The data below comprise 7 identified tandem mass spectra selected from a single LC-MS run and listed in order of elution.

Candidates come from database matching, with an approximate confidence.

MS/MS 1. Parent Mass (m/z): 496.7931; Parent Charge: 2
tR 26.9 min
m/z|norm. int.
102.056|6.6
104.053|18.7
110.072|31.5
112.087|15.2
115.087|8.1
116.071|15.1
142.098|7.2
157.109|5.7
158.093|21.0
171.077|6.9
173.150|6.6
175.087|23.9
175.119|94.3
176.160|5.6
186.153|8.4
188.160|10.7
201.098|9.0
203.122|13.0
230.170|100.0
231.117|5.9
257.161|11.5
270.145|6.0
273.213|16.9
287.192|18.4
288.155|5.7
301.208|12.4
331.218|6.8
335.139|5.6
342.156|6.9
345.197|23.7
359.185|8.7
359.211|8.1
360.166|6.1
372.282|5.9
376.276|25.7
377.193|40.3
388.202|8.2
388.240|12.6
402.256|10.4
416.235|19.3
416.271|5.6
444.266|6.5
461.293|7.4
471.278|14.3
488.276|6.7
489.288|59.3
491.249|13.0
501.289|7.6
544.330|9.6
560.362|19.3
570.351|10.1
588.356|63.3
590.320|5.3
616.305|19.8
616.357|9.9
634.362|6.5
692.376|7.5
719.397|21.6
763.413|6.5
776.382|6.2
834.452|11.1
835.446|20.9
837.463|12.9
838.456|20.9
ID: [TMT6plex]-ATSVMVR (prob. 0.99)
Monoisotopic mass: 991.5687 Da | Protein match: Haloacid dehalogenase-like hydrolase domain-containing protein 2 (Hdhd2, Q3UGR5) | Residues whose order the peaks leave open: none
Peaks accounted for: {"immonium M": 104.05, "immonium R-NH3": 112.09, "y1-H2O": 157.11, "y1-NH3": 158.09, "y1": 175.12, "cleaved tag": 230.17, "y2-NH3": 257.16, "TSV-H2O internal": 270.15, "a1": 273.21, "TSV internal": 288.16, "b1": 301.21, "y3-NH3": 388.20, "b2": 402.26, "a3": 461.29, "b3-H2O": 471.28, "precursor-NH3^2": 488.28, "b3": 489.29, "a4": 560.36, "b4-H2O": 570.35, "b4": 588.36, "y6": 692.38, "b5": 719.40}

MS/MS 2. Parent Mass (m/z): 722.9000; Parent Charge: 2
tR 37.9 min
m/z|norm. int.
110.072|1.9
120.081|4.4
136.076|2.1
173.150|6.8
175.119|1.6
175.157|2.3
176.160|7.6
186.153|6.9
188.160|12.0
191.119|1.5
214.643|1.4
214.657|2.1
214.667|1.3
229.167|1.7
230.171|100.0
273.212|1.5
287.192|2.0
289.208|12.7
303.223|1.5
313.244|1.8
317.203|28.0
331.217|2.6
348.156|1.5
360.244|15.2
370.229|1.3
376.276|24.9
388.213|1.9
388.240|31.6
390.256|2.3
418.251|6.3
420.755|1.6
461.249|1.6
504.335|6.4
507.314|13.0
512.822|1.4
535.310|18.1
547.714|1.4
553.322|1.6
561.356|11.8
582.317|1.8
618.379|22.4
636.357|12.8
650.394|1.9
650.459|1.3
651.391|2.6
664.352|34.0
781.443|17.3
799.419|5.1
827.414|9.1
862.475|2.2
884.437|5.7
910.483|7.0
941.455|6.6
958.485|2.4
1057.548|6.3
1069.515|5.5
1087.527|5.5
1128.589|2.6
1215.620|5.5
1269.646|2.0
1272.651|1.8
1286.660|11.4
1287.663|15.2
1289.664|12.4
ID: [TMT6plex]-SAFEYGGQK[TMT6plex] (prob. 0.99)
Monoisotopic mass: 1443.7764 Da | Protein match: Delta-1-pyrroline-5-carboxylate dehydrogenase, mitochondrial (Aldh4a1, Q8CHT0) | Residues whose order the peaks leave open: none
Peaks accounted for: {"immonium F": 120.08, "immonium Y": 136.08, "cleaved tag": 230.17, "a1": 289.21, "b1": 317.20, "AFE internal": 348.16, "a2": 360.24, "b2-H2O": 370.23, "y1": 376.28, "b2": 388.24, "y2": 504.34, "a3": 507.31, "b3": 535.31, "y3": 561.36, "y4": 618.38, "a4": 636.36, "b4": 664.35, "y5": 781.44, "a5": 799.42, "b5": 827.41, "b6": 884.44, "y6": 910.48, "b7": 941.46, "y7": 1057.55, "b8": 1069.52, "y8": 1128.59}

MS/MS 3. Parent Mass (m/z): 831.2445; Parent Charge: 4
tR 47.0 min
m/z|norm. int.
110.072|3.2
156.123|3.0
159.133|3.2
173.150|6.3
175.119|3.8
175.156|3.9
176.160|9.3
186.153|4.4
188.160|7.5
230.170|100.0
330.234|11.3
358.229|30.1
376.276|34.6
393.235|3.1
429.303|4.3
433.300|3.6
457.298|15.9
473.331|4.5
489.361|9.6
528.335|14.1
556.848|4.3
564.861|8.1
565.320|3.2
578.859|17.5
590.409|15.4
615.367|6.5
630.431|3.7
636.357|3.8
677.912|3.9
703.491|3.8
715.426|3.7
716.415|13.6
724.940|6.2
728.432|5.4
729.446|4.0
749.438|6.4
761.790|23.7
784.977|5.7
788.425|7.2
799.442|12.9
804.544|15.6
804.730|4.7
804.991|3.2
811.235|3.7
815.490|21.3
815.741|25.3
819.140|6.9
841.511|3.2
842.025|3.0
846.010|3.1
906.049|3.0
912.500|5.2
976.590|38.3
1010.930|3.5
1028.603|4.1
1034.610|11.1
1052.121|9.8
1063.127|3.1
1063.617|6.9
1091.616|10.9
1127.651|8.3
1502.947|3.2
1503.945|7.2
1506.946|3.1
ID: [TMT6plex]-QVASM[Oxidation]TK[TMT6plex]PTTIIEK[TMT6plex]NGDTITIK[TMT6plex] (prob. 0.90)
Monoisotopic mass: 3320.9401 Da | Protein match: Fatty acid-binding protein, heart (Fabp3, P11404) | Residues whose order the peaks leave open: M5-N15, G16-D17
Peaks accounted for: {"cleaved tag": 230.17, "a1": 330.23, "b1": 358.23, "y1": 376.28, "a2": 429.30, "b2": 457.30, "y2": 489.36, "b3": 528.34, "y3": 590.41, "b4": 615.37, "y4": 703.49, "y5": 804.54, "y7": 976.59}

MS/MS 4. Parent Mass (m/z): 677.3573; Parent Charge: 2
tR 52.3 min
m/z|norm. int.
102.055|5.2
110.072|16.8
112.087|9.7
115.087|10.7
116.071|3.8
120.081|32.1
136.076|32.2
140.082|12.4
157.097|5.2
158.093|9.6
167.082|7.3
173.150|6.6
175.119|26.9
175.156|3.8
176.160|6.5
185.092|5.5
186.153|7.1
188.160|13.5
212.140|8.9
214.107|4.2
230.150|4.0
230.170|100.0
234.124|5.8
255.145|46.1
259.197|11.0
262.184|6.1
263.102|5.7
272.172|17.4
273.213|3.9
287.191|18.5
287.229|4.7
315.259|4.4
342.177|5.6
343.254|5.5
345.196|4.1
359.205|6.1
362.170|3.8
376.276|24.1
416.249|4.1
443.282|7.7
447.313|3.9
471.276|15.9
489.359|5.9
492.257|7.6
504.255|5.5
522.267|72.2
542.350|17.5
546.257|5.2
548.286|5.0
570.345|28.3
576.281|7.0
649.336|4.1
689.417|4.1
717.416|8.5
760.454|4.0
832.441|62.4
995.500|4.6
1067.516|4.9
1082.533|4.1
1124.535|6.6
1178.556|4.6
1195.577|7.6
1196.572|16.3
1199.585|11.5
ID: [TMT6plex]-GPSVFDYSPR (prob. 0.99)
Monoisotopic mass: 1352.6928 Da | Protein match: Dystonin (Dst, Q91ZU6) | Residues whose order the peaks leave open: P2-S3
Peaks accounted for: {"immonium R-NH3": 112.09, "immonium F": 120.08, "immonium Y": 136.08, "PS-CO internal": 157.10, "y1-NH3": 158.09, "PS-H2O internal": 167.08, "y1": 175.12, "PS internal": 185.09, "cleaved tag": 230.17, "y2-NH3": 255.15, "a1": 259.20, "FD internal": 263.10, "y2": 272.17, "b1": 287.19, "y3-NH3": 342.18, "y3": 359.21, "VFD internal": 362.17, "a3": 443.28, "b3": 471.28, "y4-H2O": 504.26, "y4": 522.27, "a4": 542.35, "PSVFD internal": 546.26, "b4": 570.35, "a5": 689.42, "b5": 717.42, "b6": 832.44, "b7": 995.50, "y9": 1067.52, "b8": 1082.53}

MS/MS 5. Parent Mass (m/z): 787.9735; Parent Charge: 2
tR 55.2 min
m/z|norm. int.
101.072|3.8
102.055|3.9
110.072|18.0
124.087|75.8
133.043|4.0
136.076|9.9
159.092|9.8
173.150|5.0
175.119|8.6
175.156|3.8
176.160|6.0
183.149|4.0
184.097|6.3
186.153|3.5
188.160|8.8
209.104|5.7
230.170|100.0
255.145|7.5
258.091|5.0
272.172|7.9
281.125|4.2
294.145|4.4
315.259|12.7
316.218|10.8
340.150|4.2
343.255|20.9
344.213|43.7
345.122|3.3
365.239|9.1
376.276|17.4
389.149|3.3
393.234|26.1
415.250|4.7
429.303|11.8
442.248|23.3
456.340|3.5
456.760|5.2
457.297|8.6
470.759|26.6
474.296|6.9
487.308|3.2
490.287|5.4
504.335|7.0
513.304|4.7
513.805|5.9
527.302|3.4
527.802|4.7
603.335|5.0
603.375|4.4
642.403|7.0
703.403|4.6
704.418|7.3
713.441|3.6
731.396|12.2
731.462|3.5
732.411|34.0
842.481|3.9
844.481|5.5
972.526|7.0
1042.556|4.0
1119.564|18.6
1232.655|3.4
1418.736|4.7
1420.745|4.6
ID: [TMT6plex]-LMEQLQVQK[TMT6plex] (prob. 0.90)
Monoisotopic mass: 1573.9267 Da | Protein match: Protein phosphatase 1 regulatory subunit 3A (Ppp1r3a, Q99MR9) | Residues whose order the peaks leave open: Q6-V7
Peaks accounted for: {"immonium Q": 101.07, "immonium E": 102.06, "cleaved tag": 230.17, "a1": 315.26, "b1": 343.26, "y1": 376.28, "b2": 474.30, "y2-NH3": 487.31, "y2": 504.34, "b3": 603.34, "a4": 703.40, "b4": 731.40, "y4": 731.46, "b5": 844.48}

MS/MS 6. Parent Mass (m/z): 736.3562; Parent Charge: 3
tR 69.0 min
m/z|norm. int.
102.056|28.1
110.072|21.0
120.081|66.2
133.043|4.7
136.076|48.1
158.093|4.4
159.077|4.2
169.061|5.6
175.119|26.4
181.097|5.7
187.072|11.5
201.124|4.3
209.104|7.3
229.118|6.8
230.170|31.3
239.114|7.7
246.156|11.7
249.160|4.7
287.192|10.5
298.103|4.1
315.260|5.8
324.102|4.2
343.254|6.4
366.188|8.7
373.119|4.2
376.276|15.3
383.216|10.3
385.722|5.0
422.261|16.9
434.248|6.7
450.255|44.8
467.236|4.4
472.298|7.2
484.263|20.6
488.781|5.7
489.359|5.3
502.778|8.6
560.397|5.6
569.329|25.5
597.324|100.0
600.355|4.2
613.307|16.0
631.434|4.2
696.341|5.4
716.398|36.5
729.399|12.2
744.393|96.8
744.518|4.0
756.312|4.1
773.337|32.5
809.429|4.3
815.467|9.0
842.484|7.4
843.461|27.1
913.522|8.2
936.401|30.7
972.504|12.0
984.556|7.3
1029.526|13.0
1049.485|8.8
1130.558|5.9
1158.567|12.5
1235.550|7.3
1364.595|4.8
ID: [TMT6plex]-GYFFVEGELYC[Carbamidomethyl]ETHAR (prob. 0.99)
Monoisotopic mass: 2206.0356 Da | Protein match: PDZ and LIM domain protein 3 (Pdlim3, O70209) | Residues whose order the peaks leave open: none
Peaks accounted for: {"immonium E": 102.06, "immonium H": 110.07, "immonium F": 120.08, "immonium C(cam)": 133.04, "immonium Y": 136.08, "y1-NH3": 158.09, "EG-CO internal": 159.08, "EG-H2O internal": 169.06, "y1": 175.12, "EG internal": 187.07, "VE-CO internal": 201.12, "HA internal": 209.10, "VE internal": 229.12, "cleaved tag": 230.17, "TH internal": 239.11, "y2": 246.16, "b1": 287.19, "YC[Carbamidomethyl] internal": 324.10, "y3-NH3": 366.19, "y3": 383.22, "a2": 422.26, "b2": 450.26, "y4-NH3": 467.24, "y4": 484.26, "a3": 569.33, "b3": 597.32, "y5": 613.31, "a4": 716.40, "b4": 744.39, "y6-NH3": 756.31, "y6": 773.34, "a5": 815.47, "b5": 843.46, "y7": 936.40, "b6": 972.50, "b7": 1029.53, "y8": 1049.49, "b8": 1158.57, "y10": 1235.55, "y11": 1364.60}
Another precursor seems to contribute: [TMT6plex]-IEQELAAIK[TMT6plex]/2 at m/z 736.96, with y1 376.28, b2 472.30, y2 489.36, y3 560.40, b3 600.36, y4 631.43, b4 729.40, y5 744.52, b5 842.48, b6 913.52, b7 984.56

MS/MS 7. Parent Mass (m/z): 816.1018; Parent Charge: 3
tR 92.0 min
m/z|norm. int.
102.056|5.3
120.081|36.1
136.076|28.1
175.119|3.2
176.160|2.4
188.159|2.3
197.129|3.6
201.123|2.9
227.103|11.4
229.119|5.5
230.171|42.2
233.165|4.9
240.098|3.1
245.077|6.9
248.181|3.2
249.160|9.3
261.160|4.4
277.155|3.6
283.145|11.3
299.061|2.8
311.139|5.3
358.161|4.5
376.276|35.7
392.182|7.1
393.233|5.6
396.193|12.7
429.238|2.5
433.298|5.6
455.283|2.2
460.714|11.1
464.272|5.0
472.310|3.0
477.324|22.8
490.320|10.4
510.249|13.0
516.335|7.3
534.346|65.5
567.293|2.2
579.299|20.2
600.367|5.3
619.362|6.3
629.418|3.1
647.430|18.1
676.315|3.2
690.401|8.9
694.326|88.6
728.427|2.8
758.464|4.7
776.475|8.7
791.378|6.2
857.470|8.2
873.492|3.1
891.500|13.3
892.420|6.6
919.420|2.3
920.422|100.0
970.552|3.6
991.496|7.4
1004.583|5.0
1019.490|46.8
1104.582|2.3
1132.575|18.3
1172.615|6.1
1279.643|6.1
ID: [TMT6plex]-YADDPEVLFYLDELGTK[TMT6plex] (prob. 0.99)
Monoisotopic mass: 2445.2721 Da | Protein match: Collagen alpha-6(VI) chain (Col6a6, Q8C6K9) | Residues whose order the peaks leave open: none
Peaks accounted for: {"immonium E": 102.06, "immonium F": 120.08, "immonium Y": 136.08, "EV-CO internal": 201.12, "PE internal": 227.10, "EV internal": 229.12, "cleaved tag": 230.17, "LF-CO internal": 233.17, "DE internal": 245.08, "YL-CO internal": 249.16, "LF internal": 261.16, "YL internal": 277.16, "FY-CO internal": 283.15, "FY internal": 311.14, "LDE internal": 358.16, "y1": 376.28, "YLD internal": 392.18, "b1": 393.23, "b2": 464.27, "y2": 477.32, "y3-H2O": 516.34, "y3": 534.35, "b3": 579.30, "y4-H2O": 629.42, "y4": 647.43, "b4-H2O": 676.32, "b4": 694.33, "y5-H2O": 758.46, "y5": 776.48, "b5": 791.38, "y6-H2O": 873.49, "y6": 891.50, "b6": 920.42, "a7": 991.50, "y7": 1004.58, "b7": 1019.49, "a8": 1104.58, "b8": 1132.58, "b9": 1279.64}

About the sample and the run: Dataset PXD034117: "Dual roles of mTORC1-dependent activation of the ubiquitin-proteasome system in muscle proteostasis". Species of origin: Mus musculus. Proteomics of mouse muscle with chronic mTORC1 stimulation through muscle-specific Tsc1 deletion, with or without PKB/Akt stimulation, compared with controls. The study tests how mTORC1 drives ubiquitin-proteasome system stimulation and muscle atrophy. Sample conditions: material: skeletal muscle. The proteins underwent trypsin digestion. Source instrument: Q Exactive HF.